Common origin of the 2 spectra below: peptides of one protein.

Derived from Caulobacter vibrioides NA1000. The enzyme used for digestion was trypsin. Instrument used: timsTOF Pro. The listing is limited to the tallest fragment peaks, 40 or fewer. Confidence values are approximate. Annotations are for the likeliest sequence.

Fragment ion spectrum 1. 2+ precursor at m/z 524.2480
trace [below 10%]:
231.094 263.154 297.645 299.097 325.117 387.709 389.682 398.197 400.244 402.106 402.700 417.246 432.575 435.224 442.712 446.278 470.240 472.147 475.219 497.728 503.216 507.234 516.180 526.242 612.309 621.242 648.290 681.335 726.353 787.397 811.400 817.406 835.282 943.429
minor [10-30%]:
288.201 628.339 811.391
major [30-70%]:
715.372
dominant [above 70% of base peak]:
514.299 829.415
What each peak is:
| m/z | ion |
|---|---|
| 288.201 | y2 |
| 417.246 | y3 |
| 514.299 | y4 |
| 628.339 | y5 |
| 715.372 | y6 |
| 829.415 | y7 |
| 811.400 | y7-H2O |
| 943.429 | y8-NH3 |
| 516.180 | b5-H2O |
Proposed peptides:
1) SMNSNPELR (high, 99%)

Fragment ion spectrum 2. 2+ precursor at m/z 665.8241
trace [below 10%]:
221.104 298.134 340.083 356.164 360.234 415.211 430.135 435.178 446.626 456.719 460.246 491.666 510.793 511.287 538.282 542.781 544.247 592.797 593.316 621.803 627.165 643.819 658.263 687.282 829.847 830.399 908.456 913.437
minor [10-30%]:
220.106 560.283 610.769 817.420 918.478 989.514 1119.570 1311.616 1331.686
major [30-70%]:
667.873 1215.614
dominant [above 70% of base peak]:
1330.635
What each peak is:
| m/z | ion |
|---|---|
| 560.283 | y4 |
| 817.420 | y6 |
| 918.478 | y7 |
| 989.514 | y8 |
| 1215.614 | y10 |
| 1330.635 | precursor |
Proposed peptides:
1) DPEATKEAWQR (high, 99%)

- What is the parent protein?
  Uncharacterized protein (CCNA_00111, A0A0H3C3T1).

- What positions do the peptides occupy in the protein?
  SMNSNPELR (177-185), DPEATKEAWQR (206-216).

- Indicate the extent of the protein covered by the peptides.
  Coverage by residue: 20 of 248 (8%).